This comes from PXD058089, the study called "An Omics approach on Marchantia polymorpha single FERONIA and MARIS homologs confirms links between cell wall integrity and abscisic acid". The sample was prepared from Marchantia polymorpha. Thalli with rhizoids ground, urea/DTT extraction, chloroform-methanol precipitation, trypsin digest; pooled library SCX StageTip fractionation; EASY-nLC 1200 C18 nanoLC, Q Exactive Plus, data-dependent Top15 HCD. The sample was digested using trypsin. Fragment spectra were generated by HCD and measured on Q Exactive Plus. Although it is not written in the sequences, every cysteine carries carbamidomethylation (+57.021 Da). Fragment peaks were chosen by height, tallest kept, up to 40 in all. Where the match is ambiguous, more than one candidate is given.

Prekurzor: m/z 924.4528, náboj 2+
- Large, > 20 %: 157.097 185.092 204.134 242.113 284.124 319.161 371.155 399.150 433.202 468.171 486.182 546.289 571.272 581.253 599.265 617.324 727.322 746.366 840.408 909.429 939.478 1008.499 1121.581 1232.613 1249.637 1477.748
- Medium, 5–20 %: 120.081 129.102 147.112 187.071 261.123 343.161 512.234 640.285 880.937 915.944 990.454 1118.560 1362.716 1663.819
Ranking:
* SPGEDIQLVYEAINDGK (prob. 0.99)
Formula: C80H126N20O30
Error: -2.1 ppm
Backbone bonds with an ion: 16 of 16
Neutral mass: 1846.891 Da
Order not fixed by the main ion series: none
Peak identities:
147.112: y1
204.134: y2
319.161: y3
433.202: y4
546.289: y5
617.324: y6
746.366: y7
909.429: y8
1008.499: y9
1121.581: y10
1249.637: y11
1362.716: y12
1477.748: y13
1663.819: y15
880.937: y16++
185.092: b2
242.113: b3
371.155: b4
486.182: b5
599.265: b6
727.322: b7
840.408: b8
939.478: b9
129.102: y1-H2O
1232.613: y11-NH3
468.171: b5-H2O
581.253: b6-H2O
157.097: a2
343.161: a4
571.272: a6
915.944: precursor-NH3++
187.071: internal GE
284.124: internal PGE
399.150: internal PGED
512.234: internal PGEDI